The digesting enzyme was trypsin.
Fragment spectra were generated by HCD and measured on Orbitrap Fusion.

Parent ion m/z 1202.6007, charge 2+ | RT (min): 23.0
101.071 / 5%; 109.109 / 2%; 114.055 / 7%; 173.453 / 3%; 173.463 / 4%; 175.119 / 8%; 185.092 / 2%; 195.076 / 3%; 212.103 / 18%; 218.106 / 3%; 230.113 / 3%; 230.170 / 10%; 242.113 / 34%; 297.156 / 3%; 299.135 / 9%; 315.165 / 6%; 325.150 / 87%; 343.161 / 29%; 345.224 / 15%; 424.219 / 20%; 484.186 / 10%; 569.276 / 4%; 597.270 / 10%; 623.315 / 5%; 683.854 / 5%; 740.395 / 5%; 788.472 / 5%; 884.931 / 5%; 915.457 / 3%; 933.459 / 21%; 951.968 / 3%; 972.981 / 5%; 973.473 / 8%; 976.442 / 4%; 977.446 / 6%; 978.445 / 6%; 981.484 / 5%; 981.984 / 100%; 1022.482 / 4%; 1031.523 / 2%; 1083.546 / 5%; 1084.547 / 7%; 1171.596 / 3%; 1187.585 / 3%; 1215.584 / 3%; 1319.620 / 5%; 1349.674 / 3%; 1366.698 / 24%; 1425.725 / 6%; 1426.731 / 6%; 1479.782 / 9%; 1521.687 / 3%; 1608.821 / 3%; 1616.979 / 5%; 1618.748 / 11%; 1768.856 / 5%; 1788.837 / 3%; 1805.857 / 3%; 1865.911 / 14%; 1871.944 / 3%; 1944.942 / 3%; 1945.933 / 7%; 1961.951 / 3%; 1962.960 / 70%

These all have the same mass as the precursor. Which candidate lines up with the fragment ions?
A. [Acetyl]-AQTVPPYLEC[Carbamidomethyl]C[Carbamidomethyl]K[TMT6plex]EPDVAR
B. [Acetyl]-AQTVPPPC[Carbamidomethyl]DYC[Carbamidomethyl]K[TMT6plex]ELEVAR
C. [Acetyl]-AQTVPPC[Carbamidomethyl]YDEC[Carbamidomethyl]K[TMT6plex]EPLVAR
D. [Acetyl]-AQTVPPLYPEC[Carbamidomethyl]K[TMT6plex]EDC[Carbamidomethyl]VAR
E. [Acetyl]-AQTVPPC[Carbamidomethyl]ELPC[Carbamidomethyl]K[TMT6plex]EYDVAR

Candidate E, [Acetyl]-AQTVPPC[Carbamidomethyl]ELPC[Carbamidomethyl]K[TMT6plex]EYDVAR. Matches (b and y ions) = 14 for A, 12 for B, 13 for C, 12 for D and 20 for E.

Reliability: 0.99
Matched peaks: 981.984 y(14)^2, 325.150 b(3)-H2O, 1962.960 y(14), 242.113 b(2), 343.161 b(3), 1366.698 y(9), 933.459 y(13)^2, 424.219 b(4)-H2O, 212.103 int QT-H2O, 345.224 y(3), 1865.911 y(13), 484.186 int PPC[Carbamidomethyl]E, 597.270 int PPC[Carbamidomethyl]EL, 230.170 whole tag, 1479.782 y(10), 175.119 y(1), 973.473 y(14)-NH3^2, 114.055 b(1), 1945.933 y(14)-NH3, 315.165 a(3), 683.854 y(9)^2, 740.395 y(10)^2, 884.931 y(12)^2, 623.315 y(5), 1768.856 y(12), 101.071 Imm-Q, 972.981 b(14)^2, 1022.482 int PC[Carbamidomethyl]K[TMT6plex]EYD, 1944.942 b(14), 1608.821 y(11), 1349.674 y(9)-NH3, 230.113 int QT, 1031.523 y(15)^2